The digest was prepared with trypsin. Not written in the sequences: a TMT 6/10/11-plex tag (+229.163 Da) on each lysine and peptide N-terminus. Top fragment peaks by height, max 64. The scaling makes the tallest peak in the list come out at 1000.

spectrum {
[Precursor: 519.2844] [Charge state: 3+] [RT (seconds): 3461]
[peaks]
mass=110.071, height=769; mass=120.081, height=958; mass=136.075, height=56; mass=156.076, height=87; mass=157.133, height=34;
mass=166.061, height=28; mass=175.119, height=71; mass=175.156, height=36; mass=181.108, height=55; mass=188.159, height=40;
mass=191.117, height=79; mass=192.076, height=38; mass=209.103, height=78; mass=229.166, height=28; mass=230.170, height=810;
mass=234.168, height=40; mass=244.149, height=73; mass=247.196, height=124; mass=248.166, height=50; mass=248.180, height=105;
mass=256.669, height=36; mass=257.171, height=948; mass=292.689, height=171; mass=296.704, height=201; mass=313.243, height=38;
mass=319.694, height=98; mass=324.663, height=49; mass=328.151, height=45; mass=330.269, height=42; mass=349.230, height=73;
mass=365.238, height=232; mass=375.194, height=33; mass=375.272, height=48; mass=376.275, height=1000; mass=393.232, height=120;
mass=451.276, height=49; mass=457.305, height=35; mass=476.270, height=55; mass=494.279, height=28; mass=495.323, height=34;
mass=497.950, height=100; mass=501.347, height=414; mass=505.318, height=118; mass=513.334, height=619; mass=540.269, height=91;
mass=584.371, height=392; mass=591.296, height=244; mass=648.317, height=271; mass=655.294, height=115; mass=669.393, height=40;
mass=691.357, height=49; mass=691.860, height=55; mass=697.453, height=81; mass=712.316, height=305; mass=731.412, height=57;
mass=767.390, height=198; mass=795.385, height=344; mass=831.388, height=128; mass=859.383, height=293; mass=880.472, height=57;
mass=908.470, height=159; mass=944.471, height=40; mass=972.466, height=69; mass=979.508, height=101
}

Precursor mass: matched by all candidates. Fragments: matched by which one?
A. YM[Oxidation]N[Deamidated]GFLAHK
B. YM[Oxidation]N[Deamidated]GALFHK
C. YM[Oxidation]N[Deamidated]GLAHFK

A - YM[Oxidation]N[Deamidated]GFLAHK.

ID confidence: 99%
Annotated peaks:
ion	m/z
imm(H)	110.071
imm(F)	120.081
imm(Y)	136.075
int. AH-CO	181.108
int. AH	209.103
cleaved tag	230.170
y2²⁺	257.171
y3²⁺	292.689
y4²⁺	349.230
a1	365.238
y1	376.275
b1	393.232
y6²⁺	451.276
b2-CH4SO	476.270
y2-H2O	495.323
parent-CH4SO³⁺	497.950
y2	513.334
b2	540.269
y3	584.371
b3-CH4SO	591.296
b4-CH4SO	648.317
b3	655.294
y4	697.453
b4	712.316
b5-CH4SO	795.385
a5	831.388
b5	859.383
b6-CH4SO	908.470
a6	944.471
b6	972.466
b7-CH4SO	979.508